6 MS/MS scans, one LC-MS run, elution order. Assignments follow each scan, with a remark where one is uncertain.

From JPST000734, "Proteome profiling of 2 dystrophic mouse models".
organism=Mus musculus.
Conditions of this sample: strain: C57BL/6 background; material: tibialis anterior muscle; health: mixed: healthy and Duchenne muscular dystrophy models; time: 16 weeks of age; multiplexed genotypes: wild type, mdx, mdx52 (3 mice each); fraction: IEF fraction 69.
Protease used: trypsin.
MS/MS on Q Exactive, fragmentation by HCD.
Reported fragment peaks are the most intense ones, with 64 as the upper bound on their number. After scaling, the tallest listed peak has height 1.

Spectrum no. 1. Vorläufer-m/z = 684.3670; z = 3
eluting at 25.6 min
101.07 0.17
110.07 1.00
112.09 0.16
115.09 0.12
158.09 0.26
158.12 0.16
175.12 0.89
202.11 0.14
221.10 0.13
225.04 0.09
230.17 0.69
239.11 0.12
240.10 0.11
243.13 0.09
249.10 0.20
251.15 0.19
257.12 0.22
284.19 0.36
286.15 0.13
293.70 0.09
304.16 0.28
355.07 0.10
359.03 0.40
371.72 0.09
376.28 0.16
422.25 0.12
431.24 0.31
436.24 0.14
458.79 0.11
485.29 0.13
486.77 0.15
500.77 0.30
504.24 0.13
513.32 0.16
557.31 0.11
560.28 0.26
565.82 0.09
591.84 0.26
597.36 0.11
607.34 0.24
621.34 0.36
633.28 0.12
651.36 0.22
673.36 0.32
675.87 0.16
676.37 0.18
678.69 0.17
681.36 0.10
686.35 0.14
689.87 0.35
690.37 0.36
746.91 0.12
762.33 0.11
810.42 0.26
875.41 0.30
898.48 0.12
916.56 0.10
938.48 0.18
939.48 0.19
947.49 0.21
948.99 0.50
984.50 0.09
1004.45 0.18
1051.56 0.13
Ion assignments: 101.07 imm Q, 110.07 imm H, 112.09 imm R-NH3, 158.09 y1-NH3, 175.12 y1, 230.17 tag ion, 286.15 y2-NH3, 371.72 b3^2, 431.24 y3, 436.24 b4^2, 500.77 b5^2, 557.31 b6^2, 560.28 y4, 597.36 b2-NH3, 621.34 b7^2, 673.36 y5, 678.69 precursor-NH3^3, 681.36 b8-NH3^2, 689.87 b8^2, 690.37 b8^2 iso1, 810.42 y6, 938.48 y7, 939.48 y7 iso1, 1051.56 y8
Matches:
1. (+229.16)-RK(+100.02)QEELQHLEQQR (0.80)
2. another sequence or form (0.20)

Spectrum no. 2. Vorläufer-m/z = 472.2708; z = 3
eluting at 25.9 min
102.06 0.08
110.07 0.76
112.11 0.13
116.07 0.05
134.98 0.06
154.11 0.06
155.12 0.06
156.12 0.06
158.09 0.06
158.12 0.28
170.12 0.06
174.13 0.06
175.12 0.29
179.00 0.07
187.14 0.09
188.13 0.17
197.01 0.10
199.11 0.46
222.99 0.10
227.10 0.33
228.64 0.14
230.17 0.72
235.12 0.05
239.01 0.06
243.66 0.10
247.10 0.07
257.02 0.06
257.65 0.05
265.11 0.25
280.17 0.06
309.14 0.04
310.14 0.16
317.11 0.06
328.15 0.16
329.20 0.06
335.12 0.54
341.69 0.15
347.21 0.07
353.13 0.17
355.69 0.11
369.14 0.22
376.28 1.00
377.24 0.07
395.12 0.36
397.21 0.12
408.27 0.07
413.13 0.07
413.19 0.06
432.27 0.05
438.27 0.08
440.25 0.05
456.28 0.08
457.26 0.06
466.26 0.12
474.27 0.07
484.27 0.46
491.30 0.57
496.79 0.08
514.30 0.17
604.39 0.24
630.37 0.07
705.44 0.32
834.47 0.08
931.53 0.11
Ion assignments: no ion series assigned
Matches: no reliable match

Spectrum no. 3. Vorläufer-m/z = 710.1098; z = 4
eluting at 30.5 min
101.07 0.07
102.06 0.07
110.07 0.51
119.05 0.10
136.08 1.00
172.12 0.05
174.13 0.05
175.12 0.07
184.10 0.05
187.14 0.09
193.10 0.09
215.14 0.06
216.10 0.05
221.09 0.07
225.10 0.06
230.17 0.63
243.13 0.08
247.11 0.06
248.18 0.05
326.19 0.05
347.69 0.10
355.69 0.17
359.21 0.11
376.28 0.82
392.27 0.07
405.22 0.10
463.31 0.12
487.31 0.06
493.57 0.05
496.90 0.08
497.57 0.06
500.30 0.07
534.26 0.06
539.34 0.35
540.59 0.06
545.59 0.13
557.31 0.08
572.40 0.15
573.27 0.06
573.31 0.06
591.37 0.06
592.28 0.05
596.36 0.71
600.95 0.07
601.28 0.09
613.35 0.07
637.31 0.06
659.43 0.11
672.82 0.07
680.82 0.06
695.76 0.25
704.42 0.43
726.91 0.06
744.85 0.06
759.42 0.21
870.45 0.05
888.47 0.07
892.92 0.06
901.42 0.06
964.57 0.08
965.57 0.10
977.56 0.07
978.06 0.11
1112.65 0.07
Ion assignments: no ion series assigned
Matches: none found

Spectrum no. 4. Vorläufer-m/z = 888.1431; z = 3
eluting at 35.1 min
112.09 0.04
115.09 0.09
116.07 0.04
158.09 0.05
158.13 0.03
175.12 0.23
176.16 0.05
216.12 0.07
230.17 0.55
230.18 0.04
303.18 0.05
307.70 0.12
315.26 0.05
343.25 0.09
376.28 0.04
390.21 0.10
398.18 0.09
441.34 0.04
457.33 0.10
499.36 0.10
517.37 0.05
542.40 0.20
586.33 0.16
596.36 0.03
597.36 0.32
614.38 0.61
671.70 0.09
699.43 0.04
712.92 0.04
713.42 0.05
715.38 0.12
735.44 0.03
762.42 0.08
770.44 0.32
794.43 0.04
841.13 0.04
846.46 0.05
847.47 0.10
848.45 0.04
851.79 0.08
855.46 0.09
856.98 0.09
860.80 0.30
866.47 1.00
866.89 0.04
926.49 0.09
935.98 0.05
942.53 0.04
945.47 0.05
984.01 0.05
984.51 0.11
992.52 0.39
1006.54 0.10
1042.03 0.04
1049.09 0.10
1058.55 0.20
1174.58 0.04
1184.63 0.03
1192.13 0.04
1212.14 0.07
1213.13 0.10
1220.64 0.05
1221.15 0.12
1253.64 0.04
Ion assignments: 112.09 imm R-NH3, 158.09 y1-NH3, 175.12 y1, 230.17 tag ion, 303.18 y3, 307.70 b3^2, 315.26 a1, 343.25 b1, 390.21 y4, 499.36 b2, 586.33 y6-CH4SO, 597.36 b3-NH3, 614.38 b3, 712.92 b9^2, 713.42 b9^2 iso1, 715.38 y7-CH4SO, 770.44 b10^2, 866.47 precursor-CH4SO^3, 945.47 y9-CH4SO, 1006.54 b14^2, 1058.55 y10-CH4SO
Matches:
1. (+229.16)-IRDPNQGGK(+229.16)DITEEIM(+15.99)SGAR via the M+1 peak (0.90)
Order not fixed by the main ion series: P4-K9, I11-E14, I15-M16, G18-A19

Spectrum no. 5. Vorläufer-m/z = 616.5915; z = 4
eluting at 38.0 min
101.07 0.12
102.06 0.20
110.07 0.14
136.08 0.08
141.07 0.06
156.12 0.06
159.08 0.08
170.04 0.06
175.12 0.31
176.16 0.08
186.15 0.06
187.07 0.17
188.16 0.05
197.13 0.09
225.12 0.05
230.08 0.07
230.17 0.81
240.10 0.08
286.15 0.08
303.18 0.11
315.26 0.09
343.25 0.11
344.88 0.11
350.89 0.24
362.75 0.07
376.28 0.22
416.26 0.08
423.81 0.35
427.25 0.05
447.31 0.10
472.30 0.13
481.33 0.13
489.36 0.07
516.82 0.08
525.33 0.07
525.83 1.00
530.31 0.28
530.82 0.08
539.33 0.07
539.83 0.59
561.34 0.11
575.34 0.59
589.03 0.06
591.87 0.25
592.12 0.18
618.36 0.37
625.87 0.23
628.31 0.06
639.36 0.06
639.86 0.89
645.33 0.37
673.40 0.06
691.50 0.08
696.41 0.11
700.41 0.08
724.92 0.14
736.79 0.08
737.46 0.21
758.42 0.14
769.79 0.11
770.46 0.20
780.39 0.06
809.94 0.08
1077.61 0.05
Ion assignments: 101.07 imm Q, 102.06 imm E, 110.07 imm H, 175.12 y1, 230.17 tag ion, 286.15 y2-NH3, 303.18 y2, 362.75 b2^2, 416.26 y3, 530.31 y4, 530.82 b6-H2O^2, 539.83 b6^2, 575.34 b7^2, 628.31 y5-NH3, 639.86 b8^2, 645.33 y5, 696.41 b9^2, 724.92 b10^2, 758.42 y6
Matches:
1. (+229.16)-K(+229.16)HAD(-18.01)SVAELGEQIDNLQR (0.70)
2. (+229.16)-K(+229.16)HADS(-18.01)VAELGEQIDNLQR (0.15)
3. another sequence or form (0.15)

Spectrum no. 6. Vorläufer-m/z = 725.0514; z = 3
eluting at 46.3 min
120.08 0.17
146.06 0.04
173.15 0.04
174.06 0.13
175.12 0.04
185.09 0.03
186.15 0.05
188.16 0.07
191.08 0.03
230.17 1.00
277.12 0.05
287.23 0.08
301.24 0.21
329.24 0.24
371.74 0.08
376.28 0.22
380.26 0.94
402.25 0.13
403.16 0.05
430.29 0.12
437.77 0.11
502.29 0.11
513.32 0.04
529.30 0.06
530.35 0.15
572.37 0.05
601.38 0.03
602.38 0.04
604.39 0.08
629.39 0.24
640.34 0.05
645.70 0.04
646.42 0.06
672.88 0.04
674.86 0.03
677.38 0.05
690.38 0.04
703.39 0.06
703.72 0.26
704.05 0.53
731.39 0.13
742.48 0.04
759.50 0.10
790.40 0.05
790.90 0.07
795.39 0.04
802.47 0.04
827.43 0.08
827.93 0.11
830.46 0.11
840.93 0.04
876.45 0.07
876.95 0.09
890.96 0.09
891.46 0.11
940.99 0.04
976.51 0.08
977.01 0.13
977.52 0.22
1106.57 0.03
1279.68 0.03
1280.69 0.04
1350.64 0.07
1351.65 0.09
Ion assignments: 120.08 imm F, 230.17 tag ion, 301.24 a1, 329.24 b1, 371.74 y5-NH3^2, 376.28 y1, 380.26 y5^2, 430.29 b2, 437.77 y6^2, 502.29 y7^2, 513.32 b3-CH4SO, 572.37 y3-NH3, 629.39 y4-NH3, 640.34 y9^2, 646.42 y4, 703.72 precursor-CH4SO^3, 704.05 precursor-CH4SO^3 iso1, 731.39 b4-CH4SO, 742.48 y5-NH3, 759.50 y5, 790.40 y11-NH3^2, 790.90 y11-NH3^2 iso1, 795.39 b4, 830.46 b5-CH4SO, 876.45 b5-H2O, 1106.57 b7-CH4SO, 1279.68 y9, 1280.69 y9 iso1, 1350.64 b9-CH4SO, 1351.65 b9-CH4SO iso1
Matches:
1. (+229.16)-VTM(+15.99)W(+31.99)VFEEDIGGRK(+229.16) (0.90)
Order not fixed by the main ion series: M3-W4, F6-E7, G11-R13